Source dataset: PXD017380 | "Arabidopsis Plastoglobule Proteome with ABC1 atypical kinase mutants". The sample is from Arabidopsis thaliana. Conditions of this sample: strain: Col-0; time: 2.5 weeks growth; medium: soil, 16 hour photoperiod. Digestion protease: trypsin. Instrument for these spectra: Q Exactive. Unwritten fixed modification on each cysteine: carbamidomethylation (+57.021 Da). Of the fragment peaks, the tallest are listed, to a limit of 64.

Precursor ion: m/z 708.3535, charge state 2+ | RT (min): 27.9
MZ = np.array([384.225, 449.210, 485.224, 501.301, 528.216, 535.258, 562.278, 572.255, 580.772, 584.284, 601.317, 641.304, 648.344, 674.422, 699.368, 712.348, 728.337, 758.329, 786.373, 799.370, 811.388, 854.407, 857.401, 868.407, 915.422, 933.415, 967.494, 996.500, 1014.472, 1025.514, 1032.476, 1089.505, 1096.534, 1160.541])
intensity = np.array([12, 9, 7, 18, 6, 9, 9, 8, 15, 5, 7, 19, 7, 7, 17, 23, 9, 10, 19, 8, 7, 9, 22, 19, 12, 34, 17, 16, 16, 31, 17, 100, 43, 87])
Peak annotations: b5 (384.225); y7 (562.278); y13²⁺ (580.772); y9 (786.373); b9 (854.407); y10 (933.415); b10 (967.494); y11-H2O (1014.472); y11 (1032.476); y12 (1089.505); y13-CH4SO (1096.534); y13 (1160.541)
Candidate peptides:
1) VGVAGVM[Oxidation]SHISTGGGA (fairly high)
Modifications: oxidation on M7 | Monoisotopic mass: 1414.6875 Da | Mass error: +3.5 ppm | Matched intensity: 58% | Bonds covered: 7 of 15 | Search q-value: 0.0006 | Neutral mass: 1414.692 Da | Peptide ends: one end was not made by the enzyme | Residues the ladder does not order: V1-V3, S8-H9, S11-A16